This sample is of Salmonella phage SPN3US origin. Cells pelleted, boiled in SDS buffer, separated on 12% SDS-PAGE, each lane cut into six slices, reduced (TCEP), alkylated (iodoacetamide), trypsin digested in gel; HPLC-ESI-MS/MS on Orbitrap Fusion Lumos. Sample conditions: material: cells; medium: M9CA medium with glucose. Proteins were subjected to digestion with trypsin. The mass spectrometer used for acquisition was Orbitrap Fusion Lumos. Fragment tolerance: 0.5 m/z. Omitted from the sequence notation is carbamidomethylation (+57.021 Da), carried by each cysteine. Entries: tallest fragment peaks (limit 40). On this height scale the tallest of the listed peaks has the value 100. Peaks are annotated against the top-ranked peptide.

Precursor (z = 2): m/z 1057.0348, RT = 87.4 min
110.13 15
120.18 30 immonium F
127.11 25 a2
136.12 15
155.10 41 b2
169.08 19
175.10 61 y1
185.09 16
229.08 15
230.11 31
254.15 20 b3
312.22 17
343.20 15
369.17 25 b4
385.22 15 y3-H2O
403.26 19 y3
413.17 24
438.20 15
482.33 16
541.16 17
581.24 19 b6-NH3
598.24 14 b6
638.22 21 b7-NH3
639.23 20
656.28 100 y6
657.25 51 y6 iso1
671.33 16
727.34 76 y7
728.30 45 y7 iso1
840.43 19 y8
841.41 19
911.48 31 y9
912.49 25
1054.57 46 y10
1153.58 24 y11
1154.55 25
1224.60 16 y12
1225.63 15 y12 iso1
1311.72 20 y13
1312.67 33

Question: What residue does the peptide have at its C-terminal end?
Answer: Arginine, written R.

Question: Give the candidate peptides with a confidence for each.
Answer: GPVDNDGFSAVE[Methyl]AIAPGVIDR - very likely

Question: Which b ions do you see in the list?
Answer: b2, b3, b4 and b6.

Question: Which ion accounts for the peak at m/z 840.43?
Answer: The peak at m/z 840.43 belongs to y8, i.e. the last 8 residues (IAPGVIDR), charge 1+.